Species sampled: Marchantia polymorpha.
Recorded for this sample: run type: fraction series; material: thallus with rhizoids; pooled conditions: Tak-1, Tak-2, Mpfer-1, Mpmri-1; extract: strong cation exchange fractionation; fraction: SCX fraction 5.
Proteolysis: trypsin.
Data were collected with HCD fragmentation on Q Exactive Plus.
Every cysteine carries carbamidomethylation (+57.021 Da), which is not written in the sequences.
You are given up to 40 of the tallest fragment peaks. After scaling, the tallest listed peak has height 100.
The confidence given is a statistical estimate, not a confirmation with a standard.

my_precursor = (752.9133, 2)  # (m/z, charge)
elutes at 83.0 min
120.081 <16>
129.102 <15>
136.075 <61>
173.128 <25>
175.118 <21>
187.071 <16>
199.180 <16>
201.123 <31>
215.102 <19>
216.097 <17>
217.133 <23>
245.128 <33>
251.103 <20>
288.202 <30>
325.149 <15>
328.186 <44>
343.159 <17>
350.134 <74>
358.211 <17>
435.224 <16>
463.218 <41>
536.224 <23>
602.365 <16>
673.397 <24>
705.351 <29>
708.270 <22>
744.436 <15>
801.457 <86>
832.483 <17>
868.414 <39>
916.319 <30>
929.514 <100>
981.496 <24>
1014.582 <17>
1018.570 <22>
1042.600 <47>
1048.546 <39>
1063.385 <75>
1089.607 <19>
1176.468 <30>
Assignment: GEYLIQGAAASVLGR
ID confidence: 0.75
Not ruled out: GEYIIQGAAASVLGR, 0.20
The sequence fits with Ile and with Leu.
Ion assignments (top candidate): {"y10": 929.514, "y9": 801.457, "b3": 350.134, "imm Y": 136.075, "y11": 1042.600, "b4": 463.218, "y7": 673.397, "y1": 175.118, "b2": 187.071, "a4": 435.224, "y6": 602.365, "y8": 744.436}